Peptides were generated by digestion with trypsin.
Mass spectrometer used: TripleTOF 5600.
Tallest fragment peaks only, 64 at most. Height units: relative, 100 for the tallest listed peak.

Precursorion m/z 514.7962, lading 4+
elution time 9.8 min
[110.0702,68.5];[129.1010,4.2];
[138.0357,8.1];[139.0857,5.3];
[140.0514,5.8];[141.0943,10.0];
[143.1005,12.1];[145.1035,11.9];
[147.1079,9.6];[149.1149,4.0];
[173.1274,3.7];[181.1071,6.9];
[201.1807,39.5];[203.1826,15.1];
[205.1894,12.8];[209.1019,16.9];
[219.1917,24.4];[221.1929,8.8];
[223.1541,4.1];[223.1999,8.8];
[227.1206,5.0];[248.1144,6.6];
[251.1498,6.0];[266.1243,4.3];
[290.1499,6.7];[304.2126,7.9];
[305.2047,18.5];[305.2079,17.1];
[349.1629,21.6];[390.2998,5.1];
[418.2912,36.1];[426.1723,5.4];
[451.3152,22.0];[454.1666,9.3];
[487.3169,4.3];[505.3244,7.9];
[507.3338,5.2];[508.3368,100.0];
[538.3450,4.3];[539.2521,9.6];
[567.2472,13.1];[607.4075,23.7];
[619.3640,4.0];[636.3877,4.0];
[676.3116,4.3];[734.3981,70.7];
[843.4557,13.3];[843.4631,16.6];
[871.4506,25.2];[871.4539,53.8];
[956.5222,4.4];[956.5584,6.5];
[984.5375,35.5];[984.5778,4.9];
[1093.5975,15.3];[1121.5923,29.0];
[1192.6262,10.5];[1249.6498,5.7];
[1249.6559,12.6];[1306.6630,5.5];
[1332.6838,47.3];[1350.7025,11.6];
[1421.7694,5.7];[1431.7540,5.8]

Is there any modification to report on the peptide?
Yes, it bears an iTRAQ 8-plex tag on the N-terminus and an iTRAQ 8-plex tag on K15.

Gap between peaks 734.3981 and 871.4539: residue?
The spacing comes out at 137.0558. That corresponds to histidine (H), residue mass 137.0589.

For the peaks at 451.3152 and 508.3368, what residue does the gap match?
The gap comes to 57.0216. The residue that fits is glycine (G), residue mass 57.0215.

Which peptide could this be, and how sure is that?
[iTRAQ8plex]-LSGGDHIHAGTVVGK[iTRAQ8plex]
Reliability: very high, 99%

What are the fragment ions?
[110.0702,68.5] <immonium H>;[129.1010,4.2] <unknown>;
[138.0357,8.1] <unknown>;[139.0857,5.3] <unknown>;
[140.0514,5.8] <unknown>;[141.0943,10.0] <unknown>;
[143.1005,12.1] <unknown>;[145.1035,11.9] <unknown>;
[147.1079,9.6] <unknown>;[149.1149,4.0] <unknown>;
[173.1274,3.7] <unknown>;[181.1071,6.9] <int(HA-CO)>;
[201.1807,39.5] <unknown>;[203.1826,15.1] <unknown>;
[205.1894,12.8] <unknown>;[209.1019,16.9] <int(HA)>;
[219.1917,24.4] <unknown>;[221.1929,8.8] <unknown>;
[223.1541,4.1] <int(HI-CO)>;[223.1999,8.8] <unknown>;
[227.1206,5.0] <unknown>;[248.1144,6.6] <unknown>;
[251.1498,6.0] <int(HI)>;[266.1243,4.3] <int(HAG)>;
[290.1499,6.7] <unknown>;[304.2126,7.9] <y3++>;
[305.2047,18.5] <unknown>;[305.2079,17.1] <unknown>;
[349.1629,21.6] <unknown>;[390.2998,5.1] <a1>;
[418.2912,36.1] <b1>;[426.1723,5.4] <unknown>;
[451.3152,22.0] <y1>;[454.1666,9.3] <unknown>;
[487.3169,4.3] <b2-H2O>;[505.3244,7.9] <b2>;
[507.3338,5.2] <unknown>;[508.3368,100.0] <y2>;
[538.3450,4.3] <unknown>;[539.2521,9.6] <unknown>;
[567.2472,13.1] <unknown>;[607.4075,23.7] <y3>;
[619.3640,4.0] <b4>;[636.3877,4.0] <unknown>;
[676.3116,4.3] <unknown>;[734.3981,70.7] <b5>;
[843.4557,13.3] <a6>;[843.4631,16.6] <unknown>;
[871.4506,25.2] <unknown>;[871.4539,53.8] <b6>;
[956.5222,4.4] <unknown>;[956.5584,6.5] <unknown>;
[984.5375,35.5] <b7>;[984.5778,4.9] <unknown>;
[1093.5975,15.3] <a8>;[1121.5923,29.0] <b8>;
[1192.6262,10.5] <b9>;[1249.6498,5.7] <unknown>;
[1249.6559,12.6] <b10>;[1306.6630,5.5] <unknown>;
[1332.6838,47.3] <b11-H2O>;[1350.7025,11.6] <b11>;
[1421.7694,5.7] <unknown>;[1431.7540,5.8] <b12-H2O>

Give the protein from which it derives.
Ribulose bisphosphate carboxylase large chain (Ahy_A09g044407, A0A445BK17), residues 284 to 298; it is shared, with other genes numbering 5.

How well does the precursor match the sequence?
Since the calculated m/z is 514.7994, the error works out to -6.3 ppm.

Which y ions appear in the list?
y1, y2 and y3.